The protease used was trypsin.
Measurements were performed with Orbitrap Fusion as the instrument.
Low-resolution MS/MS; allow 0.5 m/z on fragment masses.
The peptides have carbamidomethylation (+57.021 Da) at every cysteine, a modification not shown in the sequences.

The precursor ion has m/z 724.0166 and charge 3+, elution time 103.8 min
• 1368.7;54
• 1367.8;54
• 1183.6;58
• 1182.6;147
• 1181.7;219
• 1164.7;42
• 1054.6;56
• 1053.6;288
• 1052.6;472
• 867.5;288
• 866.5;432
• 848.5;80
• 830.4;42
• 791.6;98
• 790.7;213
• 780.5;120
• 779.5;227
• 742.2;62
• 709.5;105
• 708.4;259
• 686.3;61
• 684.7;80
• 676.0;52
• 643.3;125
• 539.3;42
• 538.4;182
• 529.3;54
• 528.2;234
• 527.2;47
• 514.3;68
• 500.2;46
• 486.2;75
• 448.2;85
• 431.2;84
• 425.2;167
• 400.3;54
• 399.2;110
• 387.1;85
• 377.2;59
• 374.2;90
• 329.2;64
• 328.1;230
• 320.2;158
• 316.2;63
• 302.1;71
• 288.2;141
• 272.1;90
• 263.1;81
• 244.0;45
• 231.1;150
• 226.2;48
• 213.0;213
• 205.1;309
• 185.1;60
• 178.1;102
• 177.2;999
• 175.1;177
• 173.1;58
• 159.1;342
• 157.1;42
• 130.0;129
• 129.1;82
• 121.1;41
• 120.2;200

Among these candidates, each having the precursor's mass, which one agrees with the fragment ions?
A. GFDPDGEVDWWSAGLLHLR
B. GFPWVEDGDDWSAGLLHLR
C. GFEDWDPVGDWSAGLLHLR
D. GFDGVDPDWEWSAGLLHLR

D fits best.

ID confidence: 0.99
Fragment matches:
ion	m/z
F immonium	120.2
y_1-18	157.1
W immonium	159.1
y_1	175.1
a_2	177.2
b_2	205.1
y_2	288.2
b_3-18	302.1
b_3	320.2
b_4	377.2
y_3	425.2
a_5	448.2
b_9-18^2+	486.2
y_4	538.4
y_4 13C	539.3
y_11^2+	684.7
y_6	708.4
y_6 13C	709.5
y_12^2+	742.2
y_7	779.5
y_7 13C	780.5
y_13^2+	790.7
y_8	866.5
y_8 13C	867.5
y_9	1052.6
y_9 13C	1053.6
y_10-17	1164.7
y_10	1181.7
y_10 13C	1182.6
y_11	1367.8
y_11 13C	1368.7